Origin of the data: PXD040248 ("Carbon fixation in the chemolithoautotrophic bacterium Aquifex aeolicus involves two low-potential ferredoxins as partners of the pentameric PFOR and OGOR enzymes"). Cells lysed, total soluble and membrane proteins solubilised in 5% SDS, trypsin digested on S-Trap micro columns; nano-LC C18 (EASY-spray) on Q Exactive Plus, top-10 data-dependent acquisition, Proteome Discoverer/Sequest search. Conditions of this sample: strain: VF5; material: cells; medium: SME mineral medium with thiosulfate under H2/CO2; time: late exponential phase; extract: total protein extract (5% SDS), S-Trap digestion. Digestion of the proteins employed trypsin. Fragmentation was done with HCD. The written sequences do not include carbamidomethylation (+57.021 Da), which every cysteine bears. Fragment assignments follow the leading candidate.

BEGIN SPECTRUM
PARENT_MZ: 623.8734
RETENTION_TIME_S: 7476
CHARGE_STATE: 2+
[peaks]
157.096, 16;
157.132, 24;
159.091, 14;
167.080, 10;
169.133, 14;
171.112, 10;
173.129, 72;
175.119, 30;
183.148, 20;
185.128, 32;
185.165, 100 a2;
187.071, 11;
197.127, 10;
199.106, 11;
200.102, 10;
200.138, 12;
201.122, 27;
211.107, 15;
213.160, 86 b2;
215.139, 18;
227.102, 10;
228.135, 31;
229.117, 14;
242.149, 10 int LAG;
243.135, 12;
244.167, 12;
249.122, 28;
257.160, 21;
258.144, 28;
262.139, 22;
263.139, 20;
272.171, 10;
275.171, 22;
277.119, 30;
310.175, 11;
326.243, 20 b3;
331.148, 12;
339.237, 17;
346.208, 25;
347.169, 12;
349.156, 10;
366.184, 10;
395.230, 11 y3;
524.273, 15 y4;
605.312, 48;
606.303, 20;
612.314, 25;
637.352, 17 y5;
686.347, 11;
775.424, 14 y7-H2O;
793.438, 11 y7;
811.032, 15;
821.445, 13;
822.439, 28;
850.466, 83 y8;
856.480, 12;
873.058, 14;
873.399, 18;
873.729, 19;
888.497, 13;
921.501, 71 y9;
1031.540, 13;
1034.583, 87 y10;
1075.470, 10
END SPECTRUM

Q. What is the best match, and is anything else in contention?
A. IVLAGGVIETFK - firm, 99%

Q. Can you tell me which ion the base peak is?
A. Ion: a2. m/z: 185.165. Corresponds to the first 2 residues (IV), charge 1+, minus CO.

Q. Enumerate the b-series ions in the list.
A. b2 and b3.

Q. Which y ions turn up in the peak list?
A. y3, y4, y5, y7, y8, y9 and y10.